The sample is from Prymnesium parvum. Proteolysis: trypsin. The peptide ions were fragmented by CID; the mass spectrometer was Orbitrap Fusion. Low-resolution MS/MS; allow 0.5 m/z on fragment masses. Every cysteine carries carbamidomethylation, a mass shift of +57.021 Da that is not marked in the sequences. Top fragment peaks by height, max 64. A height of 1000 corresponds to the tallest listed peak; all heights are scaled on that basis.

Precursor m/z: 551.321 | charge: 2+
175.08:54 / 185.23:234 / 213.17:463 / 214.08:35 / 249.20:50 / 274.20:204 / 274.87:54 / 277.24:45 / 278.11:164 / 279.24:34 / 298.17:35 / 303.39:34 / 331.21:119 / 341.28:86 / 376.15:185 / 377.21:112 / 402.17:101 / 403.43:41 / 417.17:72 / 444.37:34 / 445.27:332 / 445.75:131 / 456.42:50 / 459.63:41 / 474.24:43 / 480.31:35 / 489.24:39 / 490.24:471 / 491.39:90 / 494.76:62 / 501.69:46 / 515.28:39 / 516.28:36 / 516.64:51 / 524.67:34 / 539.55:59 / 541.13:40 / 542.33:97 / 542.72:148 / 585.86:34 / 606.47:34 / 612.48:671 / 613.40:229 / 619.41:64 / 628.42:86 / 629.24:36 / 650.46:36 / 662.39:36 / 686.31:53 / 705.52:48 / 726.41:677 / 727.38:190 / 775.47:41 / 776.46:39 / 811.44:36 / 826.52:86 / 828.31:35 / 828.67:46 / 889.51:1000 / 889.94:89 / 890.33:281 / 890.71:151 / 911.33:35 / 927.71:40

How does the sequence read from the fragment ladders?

With a charge of 2+, the precursor at m/z 551.321 amounts to 1100.627 Da as a neutral molecule.

Take water plus a proton (19.018) as the start and read the y series from the C-terminus:
y1 175.08: +156.06 = R
y2 274.20: +99.12 = V
y3 402.17: +127.97 = K/Q
y4 515.28: +113.11 = L/I
y5 612.48: +97.20 = P
y6 726.41: +113.93 = N
y7 889.51: +163.10 = Y
Subtract the last y ion from the whole peptide (MH+): 212.12 = a gap (could be D + P, or L/I + V, in either order)

b ions, from the N-terminus, starting at a proton (1.007):
b2 213.17: +212.16 = a gap (could be D + P, or L/I + V, in either order)
b3 376.15: +162.98 = Y
b4 490.24: +114.09 = N

Result: [212.16]YNPL(K/Q)VR, incomplete where a mass is shown. Leu and Ile weigh the same, so both are written L.

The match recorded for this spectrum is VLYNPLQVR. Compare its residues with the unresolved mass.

Gap 212.16 -> VL (212.152)
Peptide mass: 1100.634 Da (calculated).

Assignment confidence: 0.99
Annotated peaks: 175.08 y1 | 185.23 a2 | 213.17 b2 | 274.20 y2 | 376.15 b3 | 402.17 y3 | 445.27 y7++ | 490.24 b4 | 491.39 b4 M+1 | 515.28 y4 | 542.33 precursor-H2O++ | 612.48 y5 | 613.40 y5 M+1 | 726.41 y6 | 727.38 y6 M+1 | 811.44 b7-NH3 | 889.51 y7